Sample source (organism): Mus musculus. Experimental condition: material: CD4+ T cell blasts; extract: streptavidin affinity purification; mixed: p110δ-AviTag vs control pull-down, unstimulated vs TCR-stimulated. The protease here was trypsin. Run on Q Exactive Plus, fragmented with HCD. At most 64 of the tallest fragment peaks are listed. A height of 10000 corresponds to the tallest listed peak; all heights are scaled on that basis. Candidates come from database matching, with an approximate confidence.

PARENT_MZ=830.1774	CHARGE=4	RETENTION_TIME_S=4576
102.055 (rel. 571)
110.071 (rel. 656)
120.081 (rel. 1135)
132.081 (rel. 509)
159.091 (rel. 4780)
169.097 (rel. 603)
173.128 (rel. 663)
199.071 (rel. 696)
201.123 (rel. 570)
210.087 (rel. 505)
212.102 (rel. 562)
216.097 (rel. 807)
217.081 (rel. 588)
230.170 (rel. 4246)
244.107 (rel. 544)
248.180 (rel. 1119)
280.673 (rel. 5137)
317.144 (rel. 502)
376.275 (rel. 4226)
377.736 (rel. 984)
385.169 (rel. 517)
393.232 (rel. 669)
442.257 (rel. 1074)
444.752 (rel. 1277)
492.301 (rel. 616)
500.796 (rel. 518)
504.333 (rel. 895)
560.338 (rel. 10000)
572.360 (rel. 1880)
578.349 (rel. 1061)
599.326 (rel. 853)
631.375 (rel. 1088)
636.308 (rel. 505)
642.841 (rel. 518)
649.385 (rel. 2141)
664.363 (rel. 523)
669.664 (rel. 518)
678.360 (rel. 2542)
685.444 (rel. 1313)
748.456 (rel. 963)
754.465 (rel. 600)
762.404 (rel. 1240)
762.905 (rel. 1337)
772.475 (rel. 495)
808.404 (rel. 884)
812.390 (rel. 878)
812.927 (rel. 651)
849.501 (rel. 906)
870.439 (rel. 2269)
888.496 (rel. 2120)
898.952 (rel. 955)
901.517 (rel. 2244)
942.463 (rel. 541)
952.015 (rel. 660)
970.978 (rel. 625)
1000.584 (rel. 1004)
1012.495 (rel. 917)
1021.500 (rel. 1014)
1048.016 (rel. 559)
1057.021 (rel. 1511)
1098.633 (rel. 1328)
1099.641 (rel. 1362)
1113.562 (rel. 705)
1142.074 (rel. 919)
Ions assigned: 560.338 [y2-H2O], 159.091 [imm(W)], 230.170 [intact tag], 376.275 [y1], 678.360 [b10²⁺], 870.439 [b14²⁺], 649.385 [y3], 1057.021 [b19²⁺], 762.905 [b12²⁺ isotope], 762.404 [b12²⁺], 631.375 [y3-H2O], 578.349 [y2], 1021.500 [b18²⁺], 748.456 [y4], 898.952 [b15²⁺], 1142.074 [b21²⁺], 1012.495 [b18-H2O²⁺], 849.501 [y5], 599.326 [b8²⁺], 1113.562 [b20²⁺], 393.232 [b1], 812.927 [b13²⁺], 970.978 [b17²⁺], 492.301 [b2], 1048.016 [b19-H2O²⁺], 942.463 [b16²⁺], 642.841 [b9²⁺], 385.169 [int. PATD], 317.144 [int. SGTA]
Sequence: (tmt)-YVLTGRYDSAPATDGSGTALGWTVAW(ox)K(tmt)
ID confidence: fairly high, 90%
Calculated mass: 3316.7134 Da
Error: -9.9 ppm
Taxon: Streptomyces avidinii
Observed mass: 3316.680 Da
Stretches of unproven order: L3-D8, P11-A12